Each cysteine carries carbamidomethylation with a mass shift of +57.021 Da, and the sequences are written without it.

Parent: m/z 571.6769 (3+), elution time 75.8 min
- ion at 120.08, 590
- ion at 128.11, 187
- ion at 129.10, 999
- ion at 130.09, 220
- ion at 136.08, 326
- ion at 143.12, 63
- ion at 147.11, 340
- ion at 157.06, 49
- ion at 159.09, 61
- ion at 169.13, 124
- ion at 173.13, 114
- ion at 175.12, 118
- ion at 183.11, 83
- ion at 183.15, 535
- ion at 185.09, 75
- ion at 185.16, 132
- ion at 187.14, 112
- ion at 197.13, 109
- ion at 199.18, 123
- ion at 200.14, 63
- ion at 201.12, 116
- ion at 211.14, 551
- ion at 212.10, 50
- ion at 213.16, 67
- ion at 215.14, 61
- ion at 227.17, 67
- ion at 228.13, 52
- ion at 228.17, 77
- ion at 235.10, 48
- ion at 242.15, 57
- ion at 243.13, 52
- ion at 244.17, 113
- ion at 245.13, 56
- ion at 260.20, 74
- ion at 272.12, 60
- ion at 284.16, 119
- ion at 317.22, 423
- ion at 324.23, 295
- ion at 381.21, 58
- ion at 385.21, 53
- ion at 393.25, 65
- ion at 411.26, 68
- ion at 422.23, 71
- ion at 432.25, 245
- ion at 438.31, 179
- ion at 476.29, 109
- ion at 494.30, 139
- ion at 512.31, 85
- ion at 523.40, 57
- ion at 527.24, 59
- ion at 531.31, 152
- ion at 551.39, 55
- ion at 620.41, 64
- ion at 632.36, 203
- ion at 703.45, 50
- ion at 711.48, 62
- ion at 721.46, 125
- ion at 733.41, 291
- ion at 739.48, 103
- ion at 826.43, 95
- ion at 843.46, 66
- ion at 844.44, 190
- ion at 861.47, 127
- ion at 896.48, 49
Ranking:
1. KVPIISTIQTTVDGLK (near certain, 99%)
Modifications: none | Formula: C77H137N19O24 | Calculated monoisotopic mass: 1712.0084 Da | Precursor error: +0.3 ppm | Explained intensity: 55% | Backbone bonds with an ion: 12 of 15 | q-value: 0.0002 | Source protein: Cyclic nucleotide-binding protein (TDE_0102, Q73RI6) | Residues: 3-18 | Organism: Treponema denticola | Neutral mass: 1712.009 Da | Residues whose order the peaks leave open: K1-V2, P3-I4, S6-T7
Assignments:
129.10  y1-18
130.09  y1-17
147.11  y1
211.14  b2-17
228.17  b2
260.20  y2
272.12  internal VDG
317.22  y3
324.23  internal PII
385.21  internal VDGL
411.26  internal PIIS
422.23  y8-18^2+
432.25  y4
438.31  b4
512.31  internal PIIST
523.40  a5
531.31  y5
551.39  b5
620.41  b6-18
632.36  y6
711.48  a7
721.46  b7-18
733.41  y7
739.48  b7
843.46  y8-18
844.44  y8-17
861.47  y8

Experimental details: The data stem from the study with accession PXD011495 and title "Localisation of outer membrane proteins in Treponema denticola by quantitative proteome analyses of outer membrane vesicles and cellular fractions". The biological material was derived from Treponema denticola ATCC 35405. Sample details: strain: ATCC 35405. Enzyme: trypsin. Note that the instrument was Q Exactive.